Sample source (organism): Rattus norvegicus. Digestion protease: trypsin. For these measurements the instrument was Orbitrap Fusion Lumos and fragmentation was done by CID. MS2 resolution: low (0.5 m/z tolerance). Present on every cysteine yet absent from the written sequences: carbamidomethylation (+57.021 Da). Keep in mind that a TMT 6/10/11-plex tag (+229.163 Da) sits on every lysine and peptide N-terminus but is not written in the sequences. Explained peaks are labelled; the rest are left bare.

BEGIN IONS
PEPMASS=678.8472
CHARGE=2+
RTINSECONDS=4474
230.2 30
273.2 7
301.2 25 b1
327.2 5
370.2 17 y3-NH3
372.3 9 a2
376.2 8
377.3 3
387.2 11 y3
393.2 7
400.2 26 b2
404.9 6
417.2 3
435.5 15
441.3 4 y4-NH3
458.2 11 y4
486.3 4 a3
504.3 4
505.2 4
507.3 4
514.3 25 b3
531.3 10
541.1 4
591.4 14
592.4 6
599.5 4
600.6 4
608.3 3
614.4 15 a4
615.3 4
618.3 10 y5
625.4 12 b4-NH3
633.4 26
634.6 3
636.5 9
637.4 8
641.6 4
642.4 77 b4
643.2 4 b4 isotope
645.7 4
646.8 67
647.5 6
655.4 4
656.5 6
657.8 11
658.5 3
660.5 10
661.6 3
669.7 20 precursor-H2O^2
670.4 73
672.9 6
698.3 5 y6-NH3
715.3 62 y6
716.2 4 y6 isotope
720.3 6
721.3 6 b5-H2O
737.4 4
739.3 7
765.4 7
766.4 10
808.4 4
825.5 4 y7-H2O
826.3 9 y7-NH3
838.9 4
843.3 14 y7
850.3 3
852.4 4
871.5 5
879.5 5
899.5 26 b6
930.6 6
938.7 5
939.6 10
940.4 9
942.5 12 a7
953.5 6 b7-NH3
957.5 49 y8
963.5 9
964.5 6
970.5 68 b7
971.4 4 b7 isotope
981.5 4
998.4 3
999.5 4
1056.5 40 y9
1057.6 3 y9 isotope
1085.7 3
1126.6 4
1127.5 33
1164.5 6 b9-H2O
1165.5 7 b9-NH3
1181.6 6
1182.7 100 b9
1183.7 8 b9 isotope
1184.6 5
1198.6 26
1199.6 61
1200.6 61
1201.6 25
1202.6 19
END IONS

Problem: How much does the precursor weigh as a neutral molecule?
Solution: Neutral mass = 2 × (m/z − 1.00728) = 1355.680 Da.

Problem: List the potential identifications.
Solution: AVNQPCAPDR
Certainty: 99%

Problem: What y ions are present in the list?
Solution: y3, y4, y5, y6, y7, y8 and y9.

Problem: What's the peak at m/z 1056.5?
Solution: m/z 1056.5, ion y9, the last 9 residues (VNQPCAPDR), charge 1+.

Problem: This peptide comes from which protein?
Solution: von Willebrand factor A domain-containing protein 8 (Vwa8, A0A0G2K3W1), residues 410 to 419.